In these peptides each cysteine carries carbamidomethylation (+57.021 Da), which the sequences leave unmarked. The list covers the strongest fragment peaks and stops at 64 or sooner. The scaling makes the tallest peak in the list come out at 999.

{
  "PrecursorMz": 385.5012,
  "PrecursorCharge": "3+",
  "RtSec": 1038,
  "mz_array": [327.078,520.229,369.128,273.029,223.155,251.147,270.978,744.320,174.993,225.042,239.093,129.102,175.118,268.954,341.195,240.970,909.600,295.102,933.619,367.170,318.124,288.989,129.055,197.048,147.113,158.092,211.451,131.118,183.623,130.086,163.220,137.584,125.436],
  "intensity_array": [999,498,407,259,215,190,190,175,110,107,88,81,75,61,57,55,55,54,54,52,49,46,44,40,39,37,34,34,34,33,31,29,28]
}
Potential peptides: {"HLCSHGQCR": "95%"}
Mods: only the fixed ones
Theoretical neutral mass: 1153.4869 Da
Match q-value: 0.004
Protein: Latent-transforming growth factor beta-binding protein 1 (Ltbp1, Q00918)
Location: 1120-1128
Peak labels:
y1: 175.118
y4: 520.229
y6: 744.320
b2: 251.147
y1-17: 158.092
y2-17: 318.124
a2: 223.155

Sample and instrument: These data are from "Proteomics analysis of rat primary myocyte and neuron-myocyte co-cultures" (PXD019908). The sample originates from Rattus norvegicus. Cell lysates run briefly into SDS-PAGE, in-gel reduction, alkylation and trypsin digestion; nanoLC on 50 cm C18 column with 2 h gradient, Q Exactive label-free DDA. Protein cleavage by trypsin. The instrument was Q Exactive.